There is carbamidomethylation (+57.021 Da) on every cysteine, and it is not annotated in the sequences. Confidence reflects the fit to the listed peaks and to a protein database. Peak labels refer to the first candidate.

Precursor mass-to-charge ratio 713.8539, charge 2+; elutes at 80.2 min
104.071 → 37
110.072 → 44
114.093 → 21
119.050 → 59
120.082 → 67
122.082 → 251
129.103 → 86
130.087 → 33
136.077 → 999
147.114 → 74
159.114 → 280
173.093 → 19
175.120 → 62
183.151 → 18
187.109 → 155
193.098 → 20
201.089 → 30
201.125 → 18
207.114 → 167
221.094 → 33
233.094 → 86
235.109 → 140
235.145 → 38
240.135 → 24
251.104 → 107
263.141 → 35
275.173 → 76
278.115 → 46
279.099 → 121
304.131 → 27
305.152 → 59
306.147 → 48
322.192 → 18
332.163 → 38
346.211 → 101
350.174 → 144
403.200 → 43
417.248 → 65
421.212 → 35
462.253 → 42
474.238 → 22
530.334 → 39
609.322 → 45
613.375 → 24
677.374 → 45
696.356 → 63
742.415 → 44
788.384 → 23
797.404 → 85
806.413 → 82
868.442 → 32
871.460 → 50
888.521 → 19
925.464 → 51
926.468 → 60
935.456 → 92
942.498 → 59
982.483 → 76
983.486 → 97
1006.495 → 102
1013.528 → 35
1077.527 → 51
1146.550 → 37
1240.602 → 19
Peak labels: {"y(1) +K": 147.114, "y(3) +GA": 275.173, "y(4) +A": 346.211, "y(5) +A": 417.248, "y(6) +L": 530.334, "y(7) +M[Oxidation]": 677.374, "y(8) +E": 806.413, "y(9) +E": 935.456, "y(10) +A": 1006.495, "y(11) +A": 1077.527, "y(12) +Y": 1240.602, "b(2) +SV": 187.109, "b(3) +Y": 350.174, "b(4) +A": 421.212, "y(1)-H2O": 129.103, "y(1)-NH3": 130.087, "y(2)-NH3": 201.125, "y(7)-CH4SO": 613.375, "y(8)-CH4SO": 742.415, "y(9)-CH4SO": 871.460, "y(10)-CH4SO": 942.498, "y(11)-CH4SO": 1013.528, "b(3)-H2O": 332.163, "b(4)-H2O": 403.200, "b(5)-H2O": 474.238, "a(2)": 159.114, "internal AE-CO": 173.093, "internal AE": 201.089, "internal YA-CO": 207.114, "internal YA": 235.109, "internal VY-CO": 235.145, "internal VY": 263.141, "internal YAA": 306.147, "Imm-Y": 136.077}
Likeliest peptide: SVYAAEEM[Oxidation]LAAGAK (very strong)
Monoisotopic mass: 1425.6810 Da; Mass error: +8.6 ppm; Observed mass: 1425.693 Da; Order not fixed by the main ion series: S1-V2, G12-A13
Further peaks fit a co-eluting peptide: YDYGGATSFGMVR, 2+, precursor 712.32. Ions: y(1) 175.120, b(2) 279.099, y(4) 462.253, y(5) 609.322, y(6) 696.356, y(7) 797.404, y(8) 868.442, y(9) 925.464, y(10) 982.483

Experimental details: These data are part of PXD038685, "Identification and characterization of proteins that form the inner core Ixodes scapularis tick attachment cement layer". Species listed for the study: Ixodes scapularis and Oryctolagus cuniculus. Sample details: extract: urea protein extract, trypsin digest. The proteins were cleaved with trypsin. The measurements were made on Q Exactive HF.